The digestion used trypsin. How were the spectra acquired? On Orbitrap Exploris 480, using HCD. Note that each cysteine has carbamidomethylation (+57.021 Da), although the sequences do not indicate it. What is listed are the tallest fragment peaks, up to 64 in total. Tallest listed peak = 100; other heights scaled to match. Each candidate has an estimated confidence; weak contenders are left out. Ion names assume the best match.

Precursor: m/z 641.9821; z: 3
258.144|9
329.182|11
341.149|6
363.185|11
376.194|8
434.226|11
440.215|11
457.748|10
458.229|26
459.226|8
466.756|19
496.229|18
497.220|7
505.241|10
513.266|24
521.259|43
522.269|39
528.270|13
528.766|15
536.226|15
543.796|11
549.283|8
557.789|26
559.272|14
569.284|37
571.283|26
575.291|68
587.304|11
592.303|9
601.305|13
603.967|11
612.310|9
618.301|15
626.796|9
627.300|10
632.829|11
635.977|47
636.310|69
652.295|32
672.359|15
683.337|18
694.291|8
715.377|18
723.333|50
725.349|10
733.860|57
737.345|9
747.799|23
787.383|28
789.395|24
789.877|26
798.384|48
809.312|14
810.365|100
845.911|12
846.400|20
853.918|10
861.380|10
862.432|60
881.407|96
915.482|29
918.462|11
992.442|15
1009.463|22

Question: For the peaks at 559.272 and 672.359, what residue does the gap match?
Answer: They sit 113.087 apart, and that matches leucine or isoleucine (L/I) (residue mass 113.084).

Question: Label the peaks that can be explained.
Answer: 363.185 y(3), 434.226 y(4), 521.259 y(5), 652.295 y(6), 723.333 y(7), 810.365 y(8), 881.407 y(9), 1009.463 y(10), 505.241 y(10)++, 569.284 y(11)++, 626.796 y(12)++, 683.337 y(13)++, 733.860 y(14)++, 798.384 y(15)++, 862.432 y(16)++, 575.291 y(16)+++, 618.301 y(17)+++, 329.182 b(3), 458.229 b(4), 559.272 b(5), 672.359 b(6), 787.383 b(7), 915.482 b(8), 522.269 b(9)++, 557.789 b(10)++, 601.305 b(11)++, 845.911 b(16)++, 992.442 y(10)-NH3, 496.229 y(10)-H2O++, 725.349 y(14)-NH3++, 789.877 y(15)-NH3++, 853.918 y(16)-NH3++, 440.215 b(4)-H2O, 513.266 b(9)-H2O++, 549.283 b(10)-NH3++, 592.303 b(11)-H2O++, 737.345 b(14)-NH3++, 635.977 precursor-H2O+++, 636.310 precursor-NH3+++, 258.144 internal EK, 627.300 y(12)++ 13C

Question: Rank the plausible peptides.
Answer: AEKETLDKQASAMSAESK
Posterior probability: 0.99